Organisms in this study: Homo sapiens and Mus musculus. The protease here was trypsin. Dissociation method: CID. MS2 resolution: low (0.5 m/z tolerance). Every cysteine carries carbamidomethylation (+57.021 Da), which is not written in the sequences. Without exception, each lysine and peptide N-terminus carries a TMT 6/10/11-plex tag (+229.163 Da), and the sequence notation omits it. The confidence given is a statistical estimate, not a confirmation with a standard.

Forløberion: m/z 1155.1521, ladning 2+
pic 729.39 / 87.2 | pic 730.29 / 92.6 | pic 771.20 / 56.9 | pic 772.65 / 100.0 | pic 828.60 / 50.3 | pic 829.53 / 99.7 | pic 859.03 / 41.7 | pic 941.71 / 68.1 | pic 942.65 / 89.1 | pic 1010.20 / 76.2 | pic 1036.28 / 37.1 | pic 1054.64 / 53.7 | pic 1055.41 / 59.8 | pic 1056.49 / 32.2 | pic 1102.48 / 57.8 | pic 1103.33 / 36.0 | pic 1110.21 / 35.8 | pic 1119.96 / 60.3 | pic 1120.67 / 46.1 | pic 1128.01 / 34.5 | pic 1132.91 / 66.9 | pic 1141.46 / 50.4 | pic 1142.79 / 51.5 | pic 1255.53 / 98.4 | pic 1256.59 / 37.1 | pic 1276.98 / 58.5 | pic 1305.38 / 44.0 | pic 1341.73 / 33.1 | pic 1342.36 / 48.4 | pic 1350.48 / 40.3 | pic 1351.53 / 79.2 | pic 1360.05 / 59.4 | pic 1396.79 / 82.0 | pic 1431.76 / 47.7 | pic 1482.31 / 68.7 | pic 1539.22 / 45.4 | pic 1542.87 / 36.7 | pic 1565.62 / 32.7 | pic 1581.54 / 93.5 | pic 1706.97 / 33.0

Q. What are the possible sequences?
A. QQQDYYLSILGPANIK (high)

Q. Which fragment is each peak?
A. y5+ = 771.20 | y6+ = 828.60 | y7+ = 941.71 | y8+ = 1054.64 | y9+ = 1141.46 | b4+ = 729.39 | b6+ = 1055.41 | b8+ = 1255.53 | b13+ = 1706.97 | b6+ isotope = 1056.49 | b8+ isotope = 1256.59

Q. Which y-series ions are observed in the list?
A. y5, y6, y7, y8 and y9.

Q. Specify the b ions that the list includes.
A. b4, b6, b8 and b13.